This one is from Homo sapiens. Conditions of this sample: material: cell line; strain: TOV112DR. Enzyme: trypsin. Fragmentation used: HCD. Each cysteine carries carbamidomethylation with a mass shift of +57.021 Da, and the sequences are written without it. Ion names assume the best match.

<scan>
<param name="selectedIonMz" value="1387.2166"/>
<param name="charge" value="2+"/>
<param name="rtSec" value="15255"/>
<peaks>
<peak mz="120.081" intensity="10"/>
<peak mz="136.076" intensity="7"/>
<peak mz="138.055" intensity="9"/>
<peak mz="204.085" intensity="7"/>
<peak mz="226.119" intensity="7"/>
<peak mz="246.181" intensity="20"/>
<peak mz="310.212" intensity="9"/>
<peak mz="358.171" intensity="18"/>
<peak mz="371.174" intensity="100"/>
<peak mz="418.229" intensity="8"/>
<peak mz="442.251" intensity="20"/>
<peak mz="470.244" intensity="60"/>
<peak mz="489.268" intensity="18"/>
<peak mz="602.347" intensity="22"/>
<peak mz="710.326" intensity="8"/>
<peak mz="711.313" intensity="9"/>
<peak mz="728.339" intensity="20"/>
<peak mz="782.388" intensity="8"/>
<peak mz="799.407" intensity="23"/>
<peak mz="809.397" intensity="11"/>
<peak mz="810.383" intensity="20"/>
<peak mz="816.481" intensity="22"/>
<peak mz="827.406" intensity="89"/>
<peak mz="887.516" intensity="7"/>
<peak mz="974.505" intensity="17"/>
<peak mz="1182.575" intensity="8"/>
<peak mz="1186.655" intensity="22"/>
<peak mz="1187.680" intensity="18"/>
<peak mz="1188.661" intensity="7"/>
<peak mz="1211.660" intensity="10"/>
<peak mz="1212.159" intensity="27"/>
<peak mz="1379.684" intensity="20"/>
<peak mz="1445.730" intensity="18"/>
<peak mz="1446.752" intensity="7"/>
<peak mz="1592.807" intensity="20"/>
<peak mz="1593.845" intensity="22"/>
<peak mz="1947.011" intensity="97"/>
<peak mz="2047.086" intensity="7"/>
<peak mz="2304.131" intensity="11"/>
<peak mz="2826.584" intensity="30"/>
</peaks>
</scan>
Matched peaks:
246.181 → y2 +VK
418.229 → y4 +GD
489.268 → y5 +A
602.347 → y6 +L
816.481 → y8 +TI
887.516 → y9 +A
1186.655 → y12 +GEI
1592.807 → y15 +FMQ
1947.011 → y18 +PWA
2304.131 → y22
371.174 → b3 +CPL
470.244 → b4 +V
728.339 → b7 +GSN
827.406 → b8 +V
710.326 → b7-18
711.313 → b7-17
809.397 → b8-18
810.383 → b8-17
442.251 → a4
799.407 → a8
310.212 → int(PLV)
358.171 → int(VGSN)
120.081 → immonium F
Likeliest peptide: CPLVGSNVPWAFMQGEIATILAGDVK (90%)
Formula: C125H197N31O36S2
Precursor neutral mass: 2772.419 Da